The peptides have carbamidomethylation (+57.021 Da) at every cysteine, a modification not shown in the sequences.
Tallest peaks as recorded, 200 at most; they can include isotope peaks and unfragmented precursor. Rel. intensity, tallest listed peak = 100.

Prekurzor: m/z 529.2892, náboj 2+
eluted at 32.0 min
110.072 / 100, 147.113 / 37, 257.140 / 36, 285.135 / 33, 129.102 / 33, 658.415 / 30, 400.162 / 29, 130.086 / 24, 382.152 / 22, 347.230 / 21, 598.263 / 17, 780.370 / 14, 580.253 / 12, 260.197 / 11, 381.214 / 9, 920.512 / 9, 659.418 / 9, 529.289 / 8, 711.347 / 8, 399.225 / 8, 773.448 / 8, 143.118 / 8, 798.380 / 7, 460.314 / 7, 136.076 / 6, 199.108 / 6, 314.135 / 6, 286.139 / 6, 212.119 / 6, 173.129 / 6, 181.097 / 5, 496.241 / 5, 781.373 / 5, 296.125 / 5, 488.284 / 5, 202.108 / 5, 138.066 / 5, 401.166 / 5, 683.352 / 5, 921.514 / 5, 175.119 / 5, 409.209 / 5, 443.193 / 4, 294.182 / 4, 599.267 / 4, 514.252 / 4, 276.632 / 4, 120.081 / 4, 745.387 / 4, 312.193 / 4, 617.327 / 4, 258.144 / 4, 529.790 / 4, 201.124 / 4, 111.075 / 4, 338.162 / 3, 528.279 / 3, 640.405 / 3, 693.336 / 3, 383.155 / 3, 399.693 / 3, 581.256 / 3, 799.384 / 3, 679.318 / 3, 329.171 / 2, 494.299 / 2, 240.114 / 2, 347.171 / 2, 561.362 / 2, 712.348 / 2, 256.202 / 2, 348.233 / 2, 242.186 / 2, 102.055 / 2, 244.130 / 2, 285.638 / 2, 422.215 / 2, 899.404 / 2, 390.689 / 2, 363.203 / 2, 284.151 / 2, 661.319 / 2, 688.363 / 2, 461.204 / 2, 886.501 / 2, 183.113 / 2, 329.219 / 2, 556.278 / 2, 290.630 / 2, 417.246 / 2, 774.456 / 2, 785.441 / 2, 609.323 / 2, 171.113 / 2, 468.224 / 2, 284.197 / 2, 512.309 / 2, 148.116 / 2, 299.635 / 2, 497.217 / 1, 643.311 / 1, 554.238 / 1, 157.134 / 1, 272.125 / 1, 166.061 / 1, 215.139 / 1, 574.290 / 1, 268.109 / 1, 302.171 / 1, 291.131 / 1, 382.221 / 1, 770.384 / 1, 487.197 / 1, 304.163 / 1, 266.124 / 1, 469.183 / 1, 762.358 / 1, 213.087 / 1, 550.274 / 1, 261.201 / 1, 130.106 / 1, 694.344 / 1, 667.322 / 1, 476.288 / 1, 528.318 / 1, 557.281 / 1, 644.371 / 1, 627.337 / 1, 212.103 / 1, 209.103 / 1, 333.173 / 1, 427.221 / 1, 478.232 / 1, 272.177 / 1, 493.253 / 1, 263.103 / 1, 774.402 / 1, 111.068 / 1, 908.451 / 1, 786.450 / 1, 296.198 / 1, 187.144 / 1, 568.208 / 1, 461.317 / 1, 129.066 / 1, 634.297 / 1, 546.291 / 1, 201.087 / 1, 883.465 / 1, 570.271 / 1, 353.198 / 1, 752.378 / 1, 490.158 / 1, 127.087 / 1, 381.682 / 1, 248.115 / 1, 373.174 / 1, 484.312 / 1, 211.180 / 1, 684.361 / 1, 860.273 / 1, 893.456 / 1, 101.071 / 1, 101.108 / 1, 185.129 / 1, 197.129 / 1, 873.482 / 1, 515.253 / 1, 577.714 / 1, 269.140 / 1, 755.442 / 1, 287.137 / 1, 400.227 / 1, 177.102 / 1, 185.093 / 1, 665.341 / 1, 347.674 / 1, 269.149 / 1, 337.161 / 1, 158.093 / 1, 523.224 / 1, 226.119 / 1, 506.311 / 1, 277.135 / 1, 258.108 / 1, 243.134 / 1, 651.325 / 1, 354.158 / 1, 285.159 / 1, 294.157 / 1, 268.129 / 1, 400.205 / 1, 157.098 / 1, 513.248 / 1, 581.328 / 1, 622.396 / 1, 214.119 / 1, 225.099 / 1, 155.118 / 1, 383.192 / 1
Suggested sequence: HFDPTISLK
ID confidence: 99%
Molecular formula: C49H76N12O14
Monoisotopic mass: 1056.5604 Da
Precursor mass error: +3.3 ppm
Bond coverage: 8 of 8
Organism: Homo sapiens
Observed mass: 1056.564 Da
Residues the ladder does not order: none
Fragment assignments: 101.108 imm(K), 110.072 imm(H), 111.075 imm(H) isotope, 120.081 imm(F), 129.102 y1-H2O, 130.086 y1-NH3, 130.106 y1-H2O isotope, 147.113 y1, 148.116 y1 isotope, 171.113 int. PT-CO, 173.129 int. IS-CO, 181.097 int. PT-H2O, 183.113 int. IS-H2O, 185.093 int. DP-CO, 187.144 int. TI-CO, 197.129 int. TI-H2O, 199.108 int. PT, 201.124 int. IS, 213.087 int. DP, 215.139 int. TI, 242.186 y2-H2O, 257.140 a2, 258.144 a2 isotope, 260.197 y2, 261.201 y2 isotope, 263.103 int. FD, 272.177 y5-H2O^2, 285.135 b2, 286.139 b2 isotope, 290.630 b5-H2O^2, 291.131 b5-H2O^2 isotope, 294.182 int. PTI-H2O, 296.125 int. DPT-H2O, 299.635 b5^2, 302.171 int. TIS, 312.193 int. PTI, 314.135 int. DPT, 329.219 y3-H2O, 347.171 b6-H2O^2, 347.230 y3, 347.674 b6-H2O^2 isotope, 348.233 y3 isotope, 382.152 b3-H2O, 383.155 b3-H2O isotope, 390.689 b7-H2O^2, 399.225 int. PTIS, 399.693 b7^2, 400.162 b3, 401.166 b3 isotope, 427.221 int. DPTI, 460.314 y4, 461.204 int. FDPT, 461.317 y4 isotope, 497.217 b4, 512.309 int. PTISL, 529.289 precursor^2, 529.790 precursor^2 isotope, 561.362 y5, 570.271 a5, 580.253 b5-H2O, 581.256 b5-H2O isotope, 598.263 b5, 599.267 b5 isotope, 640.405 y6-H2O, 658.415 y6, 659.418 y6 isotope, 683.352 a6, 684.361 a6 isotope, 693.336 b6-H2O, 694.344 b6-H2O isotope, 711.347 b6, 712.348 b6 isotope, 770.384 a7, 773.448 y7, 774.456 y7 isotope, 780.370 b7-H2O, 781.373 b7-H2O isotope, 798.380 b7, 799.384 b7 isotope, 893.456 b8-H2O, 920.512 y8, 921.514 y8 isotope

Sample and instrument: The sample was obtained from Homo sapiens. Sample conditions: clinical group: histologically normal; time: adult; material: kidney; extract: basic reversed-phase peptide fractionation; method: basic reversed-phase fractionation, LTQ Orbitrap Velos; fraction: 24. MS/MS fragmentation: HCD.